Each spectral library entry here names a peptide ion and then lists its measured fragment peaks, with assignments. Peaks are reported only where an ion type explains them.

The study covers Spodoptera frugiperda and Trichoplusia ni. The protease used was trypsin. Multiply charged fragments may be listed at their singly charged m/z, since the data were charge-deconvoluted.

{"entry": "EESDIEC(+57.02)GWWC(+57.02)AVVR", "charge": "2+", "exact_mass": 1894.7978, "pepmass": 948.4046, "masses": [159.0918, 175.1191, 201.1234, 203.0669, 229.1183, 231.0968, 241.0821, 243.1335, 259.0919, 274.1877, 316.1494, 328.1131, 373.2550, 443.1410, 444.2930, 461.1538, 556.2251, 604.3237, 790.4035, 976.4857, 1033.5037, 1193.5344, 1322.5780, 1435.6703, 1637.7279], "heights": [10, 47, 14, 16, 11, 15, 47, 14, 21, 24, 9, 18, 11, 41, 18, 15, 10, 39, 64, 23, 72, 96, 100, 15, 11], "annotation": ["immonium W", "y1", "internal DI-CO", "internal SD", "internal DI", "a2", "b2-H2O", "internal IE", "b2", "y2", "internal SDI", "b3-H2O", "y3", "b4-H2O", "y4", "b4", "b5-H2O", "y5", "y6", "y7", "y8", "y9", "y10", "y11", "y13"]}
Confidence in the match: almost certain

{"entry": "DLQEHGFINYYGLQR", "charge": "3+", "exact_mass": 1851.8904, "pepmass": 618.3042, "masses": [110.0715, 120.0809, 136.0757, 175.1190, 201.1232, 228.1338, 229.1179, 267.1088, 286.1507, 303.1765, 342.1559, 416.2611, 456.2560, 473.2830, 595.2837, 623.2776, 636.3458, 662.2939, 680.2985, 799.3726, 809.3635, 827.3672, 896.4240, 913.4520, 940.4507, 1054.4944, 1217.5542], "heights": [13, 19, 100, 24, 40, 4, 6, 4, 11, 8, 4, 7, 4, 81, 6, 7, 55, 4, 15, 8, 7, 30, 5, 19, 11, 19, 4], "annotation": ["immonium H", "immonium F", "immonium Y", "y1", "a2", "internal IN", "b2", "internal EH", "y2-NH3", "y2", "internal HGF", "y3", "y4-NH3", "y4", "a5", "b5", "y5", "b6-H2O", "b6", "a7", "b7-H2O", "b7", "y7-NH3", "y7", "b8", "b9", "b10"]}
Confidence in the match: almost certain

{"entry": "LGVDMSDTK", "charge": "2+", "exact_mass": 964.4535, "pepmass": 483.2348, "masses": [129.1024, 130.0865, 143.1180, 147.1129, 171.1129, 248.1606, 272.1239, 363.1873, 581.2591, 696.2844, 795.3549, 852.3756], "heights": [100, 41, 26, 65, 46, 78, 17, 18, 47, 80, 25, 98], "annotation": ["y1-H2O", "y1-NH3", "a2", "y1", "b2", "y2", "internal GVD", "y3", "y5", "y6", "y7", "y8"]}
Confidence in the match: almost certain